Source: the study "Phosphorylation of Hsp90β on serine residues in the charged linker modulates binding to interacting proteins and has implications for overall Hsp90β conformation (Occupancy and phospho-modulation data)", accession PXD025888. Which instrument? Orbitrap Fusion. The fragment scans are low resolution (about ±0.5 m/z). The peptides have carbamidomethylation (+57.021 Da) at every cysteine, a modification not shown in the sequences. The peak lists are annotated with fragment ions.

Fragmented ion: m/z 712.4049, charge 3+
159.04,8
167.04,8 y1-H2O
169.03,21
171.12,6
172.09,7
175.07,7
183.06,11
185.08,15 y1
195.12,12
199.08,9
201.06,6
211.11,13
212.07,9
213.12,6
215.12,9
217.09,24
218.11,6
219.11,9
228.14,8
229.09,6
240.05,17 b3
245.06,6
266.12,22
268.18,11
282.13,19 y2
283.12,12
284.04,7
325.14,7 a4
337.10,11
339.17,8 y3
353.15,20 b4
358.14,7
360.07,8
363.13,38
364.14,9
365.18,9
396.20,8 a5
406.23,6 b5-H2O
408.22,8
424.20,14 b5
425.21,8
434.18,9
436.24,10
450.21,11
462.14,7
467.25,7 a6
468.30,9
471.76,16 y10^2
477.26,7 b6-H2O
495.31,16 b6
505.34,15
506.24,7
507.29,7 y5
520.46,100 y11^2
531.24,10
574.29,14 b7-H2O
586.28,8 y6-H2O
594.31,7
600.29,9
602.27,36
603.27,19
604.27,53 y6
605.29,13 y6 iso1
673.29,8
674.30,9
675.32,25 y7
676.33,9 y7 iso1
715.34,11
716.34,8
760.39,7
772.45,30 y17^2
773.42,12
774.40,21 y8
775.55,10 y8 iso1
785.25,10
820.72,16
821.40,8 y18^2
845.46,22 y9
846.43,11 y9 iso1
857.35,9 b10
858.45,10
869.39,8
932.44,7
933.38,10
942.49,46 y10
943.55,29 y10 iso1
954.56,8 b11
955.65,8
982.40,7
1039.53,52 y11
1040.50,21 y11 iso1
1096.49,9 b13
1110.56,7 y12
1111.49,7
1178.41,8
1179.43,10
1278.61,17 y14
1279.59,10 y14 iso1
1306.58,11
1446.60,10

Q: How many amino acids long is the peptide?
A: A total of 24 residues.

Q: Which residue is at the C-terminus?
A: R (arginine).

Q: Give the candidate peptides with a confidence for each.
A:
1. AAPLAAPPPAPAAPPAVAPPAGPR(+10): 99%

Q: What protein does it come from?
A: Sterile alpha motif domain-containing protein 1 (SAMD1, Q6SPF0), residues 174 to 197.

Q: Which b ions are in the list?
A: b3, b4, b5, b6, b10, b11 and b13.

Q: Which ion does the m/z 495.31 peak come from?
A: Identity of m/z 495.31: b6 - the first 6 residues (AAPLAA), charge 1+.